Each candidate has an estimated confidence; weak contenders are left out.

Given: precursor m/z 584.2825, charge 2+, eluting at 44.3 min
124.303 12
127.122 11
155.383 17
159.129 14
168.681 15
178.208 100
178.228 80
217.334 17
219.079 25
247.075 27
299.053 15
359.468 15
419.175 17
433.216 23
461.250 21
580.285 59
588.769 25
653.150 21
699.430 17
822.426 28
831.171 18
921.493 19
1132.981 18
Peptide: DMVK[GG]FGGSGR 0.90
Elemental formula: C48H78N16O16S | Matched intensity: 33% | Bond coverage: 4 of 9 | Protein's organism: Homo sapiens | Observed mass: 1166.550 Da
Peak labels:
- a2, 219.079
- b2, 247.075
- y5, 433.216
- y8++, 461.250
- y6, 580.285
- y7, 822.426
- y8, 921.493

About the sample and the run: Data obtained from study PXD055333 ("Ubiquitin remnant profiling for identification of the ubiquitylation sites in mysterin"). The sample analysed here came from Homo sapiens. The peptides result from digestion with trypsin. Mass spectrometer: Orbitrap Fusion Lumos. Fragmentation method: HCD.